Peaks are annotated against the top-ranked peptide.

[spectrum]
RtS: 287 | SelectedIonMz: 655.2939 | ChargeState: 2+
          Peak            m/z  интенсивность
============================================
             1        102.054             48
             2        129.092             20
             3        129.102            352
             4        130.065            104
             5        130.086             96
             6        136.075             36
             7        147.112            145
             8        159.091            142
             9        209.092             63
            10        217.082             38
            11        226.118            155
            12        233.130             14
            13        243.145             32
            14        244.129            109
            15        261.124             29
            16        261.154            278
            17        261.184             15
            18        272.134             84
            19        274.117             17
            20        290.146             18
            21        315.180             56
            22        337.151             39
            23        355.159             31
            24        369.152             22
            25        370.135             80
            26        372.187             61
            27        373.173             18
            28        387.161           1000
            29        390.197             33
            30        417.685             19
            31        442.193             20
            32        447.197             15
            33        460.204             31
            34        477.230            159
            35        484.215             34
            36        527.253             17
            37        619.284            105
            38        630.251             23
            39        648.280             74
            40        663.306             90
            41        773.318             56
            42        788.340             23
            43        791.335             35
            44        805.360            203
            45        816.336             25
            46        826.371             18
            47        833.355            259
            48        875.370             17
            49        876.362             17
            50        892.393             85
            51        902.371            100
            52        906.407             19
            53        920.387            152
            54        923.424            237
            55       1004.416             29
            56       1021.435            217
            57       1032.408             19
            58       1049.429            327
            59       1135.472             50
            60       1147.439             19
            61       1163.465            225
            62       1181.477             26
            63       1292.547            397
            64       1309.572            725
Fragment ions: 147.112 y1 +K, 261.154 y2 +N, 390.197 y3 +E, 477.230 y4 +S, 663.306 y5 +W, 826.371 y6 +Y, 923.424 y7 +P, 272.134 b2 +RD, 387.161 b3 +D, 484.215 b4 +P, 833.355 b6 +YW, 920.387 b7 +S, 1049.429 b8 +E, 1163.465 b9 +N, 129.102 y1-H2O, 130.086 y1-NH3, 243.145 y2-H2O, 244.129 y2-NH3, 372.187 y3-H2O, 373.173 y3-NH3, 460.204 y4-NH3, 1135.472 y9-H2O, 369.152 b3-H2O, 370.135 b3-NH3, 630.251 b5-NH3, 816.336 b6-NH3, 902.371 b7-H2O, 1032.408 b8-NH3, 805.360 a6, 892.393 a7, 1021.435 a8, 1309.572 prec, 217.082 int. SE, 261.124 int. PY, 274.117 int. WS, 102.054 E immonium, 136.075 Y immonium, 159.091 W immonium
First choice: RDDPYWSENK, 0.99
Modified residues: none; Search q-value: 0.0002; Observed mass: 1308.573 Da; Stretches of unproven order: R1-D2

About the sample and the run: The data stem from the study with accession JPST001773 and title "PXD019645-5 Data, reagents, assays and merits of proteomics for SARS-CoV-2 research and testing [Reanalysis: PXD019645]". Protease used: trypsin. Instrument = Orbitrap Fusion Lumos.